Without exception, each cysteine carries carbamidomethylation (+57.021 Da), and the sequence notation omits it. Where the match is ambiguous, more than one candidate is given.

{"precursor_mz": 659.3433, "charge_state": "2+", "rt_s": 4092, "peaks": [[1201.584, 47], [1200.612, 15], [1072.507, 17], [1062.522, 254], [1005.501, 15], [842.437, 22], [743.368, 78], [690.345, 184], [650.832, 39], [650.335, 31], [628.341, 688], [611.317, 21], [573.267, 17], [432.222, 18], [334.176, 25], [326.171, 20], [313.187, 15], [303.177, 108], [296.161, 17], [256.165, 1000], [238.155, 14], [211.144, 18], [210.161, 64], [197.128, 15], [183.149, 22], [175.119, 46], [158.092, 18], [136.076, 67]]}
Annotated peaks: 175.119 [y1] | 303.177 [y3] | 432.222 [y4] | 628.341 [y6] | 743.368 [y7] | 842.437 [y8] | 1005.501 [y9] | 1062.522 [y10] | 256.165 [b2] | 313.187 [b3] | 690.345 [b6] | 158.092 [y1-17] | 611.317 [y6-17] | 238.155 [b2-18] | 650.335 [p-18^2+] | 650.832 [p-17^2+] | 197.128 [internal-PV] | 326.171 [internal-PVE] | 334.176 [internal-LGY] | 136.076 [imm. Y]
Sequence: (+43.01)-VLGYVDPVEAGR
Chance of being right: 99%
Formula: C58H92N16O19; Intensity explained: 93%; Bond coverage: 8 of 11; Protein: Protein adenylyltransferase FICD (FICD, Q9BVA6); Location: 297-308; Protein's organism: Homo sapiens

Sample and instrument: Organism of origin: Homo sapiens. Sample details: method: LC-MS/MS Q Exactive. The digest was prepared with trypsin. These are HCD spectra.